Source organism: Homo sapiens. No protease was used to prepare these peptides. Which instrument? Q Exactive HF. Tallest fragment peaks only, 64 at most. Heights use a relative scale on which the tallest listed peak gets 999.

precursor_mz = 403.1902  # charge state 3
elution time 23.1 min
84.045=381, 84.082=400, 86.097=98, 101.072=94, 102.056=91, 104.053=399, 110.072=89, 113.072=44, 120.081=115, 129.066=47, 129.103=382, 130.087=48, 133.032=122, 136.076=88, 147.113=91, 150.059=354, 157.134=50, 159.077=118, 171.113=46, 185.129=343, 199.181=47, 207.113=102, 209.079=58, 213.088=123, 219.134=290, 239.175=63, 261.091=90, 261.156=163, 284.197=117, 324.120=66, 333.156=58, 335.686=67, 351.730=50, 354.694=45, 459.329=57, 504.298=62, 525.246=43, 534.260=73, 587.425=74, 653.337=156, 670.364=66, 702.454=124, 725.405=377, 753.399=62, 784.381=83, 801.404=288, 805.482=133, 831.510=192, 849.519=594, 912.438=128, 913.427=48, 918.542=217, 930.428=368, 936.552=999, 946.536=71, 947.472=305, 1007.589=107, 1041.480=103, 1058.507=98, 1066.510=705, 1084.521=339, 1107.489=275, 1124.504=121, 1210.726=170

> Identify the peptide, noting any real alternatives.
KQREQMEQM (confidence 99%)

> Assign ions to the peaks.
150.06 -> y1+, 670.36 -> b5+, 335.69 -> b5++, 801.40 -> b6+, 1058.51 -> b8+, 261.09 -> y2-NH3+, 653.34 -> b5-NH3+, 784.38 -> b6-NH3+, 912.44 -> b7-H2O+, 913.43 -> b7-NH3+, 1041.48 -> b8-NH3+, 84.05 -> Imm-E-H2O, 84.08 -> Imm-K-NH3, 101.07 -> Imm-Q, 102.06 -> Imm-E, 104.05 -> Imm-M

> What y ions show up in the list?
y1.

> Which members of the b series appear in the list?
b5, b6 and b8.